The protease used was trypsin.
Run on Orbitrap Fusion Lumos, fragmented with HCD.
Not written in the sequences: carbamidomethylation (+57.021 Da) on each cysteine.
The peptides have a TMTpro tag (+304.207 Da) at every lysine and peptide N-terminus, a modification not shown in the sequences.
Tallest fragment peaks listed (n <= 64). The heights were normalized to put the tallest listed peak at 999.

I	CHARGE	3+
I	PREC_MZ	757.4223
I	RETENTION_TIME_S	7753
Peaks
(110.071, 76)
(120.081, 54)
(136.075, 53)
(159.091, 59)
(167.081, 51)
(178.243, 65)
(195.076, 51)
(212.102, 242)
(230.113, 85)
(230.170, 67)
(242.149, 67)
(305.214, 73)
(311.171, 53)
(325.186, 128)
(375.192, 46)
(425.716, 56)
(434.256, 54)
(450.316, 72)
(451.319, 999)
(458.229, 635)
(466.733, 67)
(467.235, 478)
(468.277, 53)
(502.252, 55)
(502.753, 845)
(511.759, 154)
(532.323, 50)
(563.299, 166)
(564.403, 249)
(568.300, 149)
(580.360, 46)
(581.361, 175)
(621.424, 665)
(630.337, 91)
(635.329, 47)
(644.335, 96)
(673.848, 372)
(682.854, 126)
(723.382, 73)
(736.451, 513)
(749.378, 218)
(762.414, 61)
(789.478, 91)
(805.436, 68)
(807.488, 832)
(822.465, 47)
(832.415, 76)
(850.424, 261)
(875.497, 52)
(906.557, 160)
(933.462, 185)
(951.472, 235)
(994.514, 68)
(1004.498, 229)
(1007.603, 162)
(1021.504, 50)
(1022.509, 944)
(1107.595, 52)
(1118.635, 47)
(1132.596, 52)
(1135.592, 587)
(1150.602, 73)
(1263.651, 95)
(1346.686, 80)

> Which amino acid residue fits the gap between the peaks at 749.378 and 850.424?
Taking the difference yields 101.046, in agreement with threonine (T), residue mass 101.048.

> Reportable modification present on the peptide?
Negative.

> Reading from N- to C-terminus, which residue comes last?
Lysine [K].

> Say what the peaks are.
159.091 -> imm. W | 212.102 -> internal-QT-H2O | 230.113 -> internal-QT | 242.149 -> internal-IQ | 305.214 -> whole tag | 434.256 -> b1+ | 451.319 -> y1+ | 563.299 -> b2+ | 564.403 -> y2+ | 621.424 -> y3+ | 736.451 -> y4+ | 749.378 -> b3+ | 789.478 -> y5-H2O+ | 807.488 -> y5+ | 832.415 -> b4-H2O+ | 850.424 -> b4+ | 906.557 -> y6+ | 933.462 -> b5-H2O+ | 951.472 -> b5+ | 994.514 -> a6+ | 1004.498 -> b6-H2O+ | 1007.603 -> y7+ | 1022.509 -> b6+ | 1107.595 -> a7+ | 1118.635 -> y8-NH3+ | 1135.592 -> b7+ | 1263.651 -> b8+ | 1346.686 -> b9-H2O+

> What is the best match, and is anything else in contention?
EEWTTAIQTVADGLK
Match confidence: confident
Could also be: none

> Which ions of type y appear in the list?
y1, y2, y3, y4, y5, y6 and y7.

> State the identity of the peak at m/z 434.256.
m/z 434.256: b1+, the first residue (E), charge 1+.

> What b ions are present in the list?
b1, b2, b3, b4, b5, b6, b7 and b8.

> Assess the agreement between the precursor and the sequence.
From the calculated m/z, 757.4223, an error of 0.0 ppm follows.